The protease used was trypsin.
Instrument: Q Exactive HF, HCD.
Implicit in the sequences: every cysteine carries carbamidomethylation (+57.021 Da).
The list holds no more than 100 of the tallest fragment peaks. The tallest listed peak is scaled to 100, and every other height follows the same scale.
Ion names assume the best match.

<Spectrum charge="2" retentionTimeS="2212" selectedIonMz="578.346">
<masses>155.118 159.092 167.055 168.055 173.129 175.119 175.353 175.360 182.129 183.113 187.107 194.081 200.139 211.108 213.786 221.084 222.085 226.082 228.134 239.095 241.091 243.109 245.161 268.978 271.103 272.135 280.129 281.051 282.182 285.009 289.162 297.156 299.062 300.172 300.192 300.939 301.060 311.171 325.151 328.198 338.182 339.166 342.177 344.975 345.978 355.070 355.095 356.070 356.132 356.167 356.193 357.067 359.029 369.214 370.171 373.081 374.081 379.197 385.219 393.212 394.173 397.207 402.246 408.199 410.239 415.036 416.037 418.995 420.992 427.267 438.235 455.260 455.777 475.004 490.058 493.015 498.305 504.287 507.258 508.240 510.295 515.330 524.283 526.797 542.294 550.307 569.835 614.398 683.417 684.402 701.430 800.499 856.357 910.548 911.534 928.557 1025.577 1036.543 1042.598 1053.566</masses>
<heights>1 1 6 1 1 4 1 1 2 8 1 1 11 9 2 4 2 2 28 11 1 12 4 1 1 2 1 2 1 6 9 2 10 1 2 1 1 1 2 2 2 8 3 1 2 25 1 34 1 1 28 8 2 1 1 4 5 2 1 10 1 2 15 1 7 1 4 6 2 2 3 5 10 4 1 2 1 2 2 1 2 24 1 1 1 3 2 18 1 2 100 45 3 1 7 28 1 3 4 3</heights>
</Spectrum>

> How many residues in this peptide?
Number of residues: 10.

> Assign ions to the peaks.
175.119 y(1)
187.107 int(VS)
200.139 a(2)
211.108 b(2)-NH3
228.134 b(2)
243.109 int(NQ)
272.135 y(2)-NH3
282.182 int(SVL-H2O)
289.162 y(2)
300.192 int(SVL)
328.198 a(3)
338.182 b(3)-H2O
339.166 b(3)-NH3
342.177 int(NQV)
356.193 b(3)
385.219 y(3)-NH3
402.246 y(3)
427.267 a(4)
438.235 b(4)-NH3
455.260 b(4)
455.777 y(8)-H2O^2
498.305 y(4)-NH3
515.330 y(4)
524.283 b(5)-H2O
542.294 b(5)
569.835 prec-NH3^2
614.398 y(5)
683.417 y(6)-H2O
684.402 y(6)-NH3
701.430 y(6)
800.499 y(7)
910.548 y(8)-H2O
911.534 y(8)-NH3
928.557 y(8)
1025.577 y(9)-NH3
1042.598 y(9)

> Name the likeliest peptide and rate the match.
LNQVSVLINR
Match probability: 99%

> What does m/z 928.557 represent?
The peak at m/z 928.557 is y(8): the last 8 residues (QVSVLINR), charge 1+.

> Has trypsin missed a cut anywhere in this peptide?
No missed cleavages.